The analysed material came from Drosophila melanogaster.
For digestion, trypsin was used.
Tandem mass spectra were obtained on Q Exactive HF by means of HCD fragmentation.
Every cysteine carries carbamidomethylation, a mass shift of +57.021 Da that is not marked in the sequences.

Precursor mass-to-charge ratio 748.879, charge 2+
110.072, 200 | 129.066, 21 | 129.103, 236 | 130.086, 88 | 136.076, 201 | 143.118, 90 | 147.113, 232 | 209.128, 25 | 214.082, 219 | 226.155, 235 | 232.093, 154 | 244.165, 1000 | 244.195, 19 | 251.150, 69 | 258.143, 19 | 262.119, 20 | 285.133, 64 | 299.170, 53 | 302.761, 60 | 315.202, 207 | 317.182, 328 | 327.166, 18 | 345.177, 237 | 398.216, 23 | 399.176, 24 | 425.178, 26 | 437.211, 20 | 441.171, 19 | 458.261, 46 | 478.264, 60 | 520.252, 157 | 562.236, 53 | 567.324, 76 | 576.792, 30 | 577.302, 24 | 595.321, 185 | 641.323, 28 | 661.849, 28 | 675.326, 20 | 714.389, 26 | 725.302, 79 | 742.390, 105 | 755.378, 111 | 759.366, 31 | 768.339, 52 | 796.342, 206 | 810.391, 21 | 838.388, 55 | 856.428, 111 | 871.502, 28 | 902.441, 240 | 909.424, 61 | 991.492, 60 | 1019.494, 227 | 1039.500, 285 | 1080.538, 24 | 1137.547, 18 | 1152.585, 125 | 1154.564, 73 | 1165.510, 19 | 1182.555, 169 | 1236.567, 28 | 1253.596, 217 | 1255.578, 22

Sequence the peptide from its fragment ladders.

Precursor record: m/z 748.879 | charge 2+ | neutral mass 1495.743 Da.

Series: y; read from: C-terminus; start: water plus a proton (19.018):
y1 147.113: +128.095 = K
y2 244.165: +97.052 = P
y3 315.202: +71.037 = A
y4 478.264: +163.062 = Y
y5 641.323: +163.059 = Y
y6 755.378: +114.055 = N
y7 902.441: +147.063 = F
y8 1039.500: +137.059 = H
y9 1152.585: +113.085 = L/I
Delta mass, final y ion to intact peptide (MH+): 344.17 = a stretch of undetermined residues

b-ion ladder, read starting at the N-terminus, from a single proton (1.007):
b? 232.093: +231.086 = possibly A + C(+57.02)
b? 345.177: +113.084 = L/I
b? 458.261: +113.084 = L/I
b? 595.321: +137.060 = H
b? 742.390: +147.069 = F
b? 856.428: +114.038 = N
b? 1019.494: +163.066 = Y
b? 1182.555: +163.061 = Y
b? 1253.596: +71.041 = A
Remainder from the last b ion to MH+ minus water: 225.14 = possibly K + P

Sequence with mass gaps: [231.086]LLHFNYYAPK. Any L could be I.

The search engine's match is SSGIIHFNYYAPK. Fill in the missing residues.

- SSG: calculated 231.086, observed 231.086
Calculated mass 1495.746 Da; observed 1495.743 Da.

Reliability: 99%
Labelled peaks: 110.072 is imm(H); 129.103 is y(1)-H2O+; 130.086 is y(1)-NH3+; 136.076 is imm(Y); 147.113 is y(1)+; 214.082 is b(3)-H2O+; 226.155 is y(2)-H2O+; 232.093 is b(3)+; 244.165 is y(2)+; 251.150 is int(IH); 258.143 is int(SGI); 262.119 is int(FN); 285.133 is int(HF); 315.202 is y(3)+; 317.182 is a(4)+; 327.166 is b(4)-H2O+; 345.177 is b(4)+; 398.216 is int(IHF); 399.176 is int(HFN); 425.178 is int(FNY); 458.261 is b(5)+; 478.264 is y(4)+; 520.252 is y(8)++; 567.324 is a(6)+; 576.792 is y(9)++; 577.302 is b(6)-H2O+; 595.321 is b(6)+; 641.323 is y(5)+; 661.849 is y(11)++; 714.389 is a(7)+; 742.390 is b(7)+; 755.378 is y(6)+; 856.428 is b(8)+; 902.441 is y(7)+; 1019.494 is b(9)+; 1039.500 is y(8)+; 1152.585 is y(9)+; 1154.564 is a(10)+; 1182.555 is b(10)+; 1236.567 is b(11)-NH3+; 1253.596 is b(11)+